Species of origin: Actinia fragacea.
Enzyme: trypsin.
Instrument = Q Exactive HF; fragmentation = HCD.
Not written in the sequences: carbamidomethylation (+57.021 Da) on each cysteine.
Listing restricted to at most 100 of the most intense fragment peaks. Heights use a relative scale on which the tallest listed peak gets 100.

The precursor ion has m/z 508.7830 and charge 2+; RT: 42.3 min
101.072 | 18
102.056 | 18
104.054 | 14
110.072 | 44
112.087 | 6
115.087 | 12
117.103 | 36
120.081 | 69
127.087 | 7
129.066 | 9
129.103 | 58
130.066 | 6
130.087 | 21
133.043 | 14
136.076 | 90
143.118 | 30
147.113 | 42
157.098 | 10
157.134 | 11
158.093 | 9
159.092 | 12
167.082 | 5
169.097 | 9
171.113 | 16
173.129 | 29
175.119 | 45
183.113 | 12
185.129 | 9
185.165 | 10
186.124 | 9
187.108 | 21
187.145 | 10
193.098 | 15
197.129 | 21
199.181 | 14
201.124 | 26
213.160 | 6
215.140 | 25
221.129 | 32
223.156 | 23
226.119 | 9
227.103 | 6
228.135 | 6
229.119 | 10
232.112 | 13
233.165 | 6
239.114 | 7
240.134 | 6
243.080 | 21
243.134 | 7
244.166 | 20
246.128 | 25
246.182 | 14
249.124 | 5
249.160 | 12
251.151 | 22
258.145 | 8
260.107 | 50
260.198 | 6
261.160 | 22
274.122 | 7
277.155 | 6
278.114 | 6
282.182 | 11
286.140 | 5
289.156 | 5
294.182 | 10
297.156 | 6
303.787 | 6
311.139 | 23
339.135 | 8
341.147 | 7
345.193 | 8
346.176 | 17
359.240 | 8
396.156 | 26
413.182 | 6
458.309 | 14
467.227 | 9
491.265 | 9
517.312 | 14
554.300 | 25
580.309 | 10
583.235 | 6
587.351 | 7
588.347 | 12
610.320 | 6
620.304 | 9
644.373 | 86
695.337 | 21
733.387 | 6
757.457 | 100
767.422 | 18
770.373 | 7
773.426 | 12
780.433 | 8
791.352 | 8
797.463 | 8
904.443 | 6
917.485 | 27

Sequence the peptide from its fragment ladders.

The precursor has m/z 508.7830 and charge 2+, which gives a neutral mass of 1015.551 Da.

The y ions, taken from the C-terminus, build up from water plus a proton (19.018):
y1 175.119: +156.101 = R
y3 359.240: +184.121 = a mass that would fit A + L/I
y4 458.309: +99.069 = V
y5 587.351: +129.042 = E
y6 644.373: +57.022 = G
y7 757.457: +113.084 = L/I
y8 917.485: +160.028 = C(+57.02)
What remains between the final y ion and the whole peptide (MH+)? 99.07 = V

So far the sequence reads VCLGEV[184.121]R, with masses in place of the unread parts. L = Leu or Ile.

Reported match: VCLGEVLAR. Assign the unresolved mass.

Gap 184.121 -> LA (184.121)
Peptide mass: 1015.548 Da (calculated).

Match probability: 99%
Interpreted peaks: 102.056 imm E; 112.087 imm R-NH3; 133.043 imm C(cam); 158.093 y1-NH3; 175.119 y1; 232.112 a2; 260.107 b2; 286.140 int. GEV; 294.182 y5^2; 345.193 a3; 359.240 y3; 458.309 y4; 587.351 y5; 644.373 y6; 757.457 y7; 917.485 y8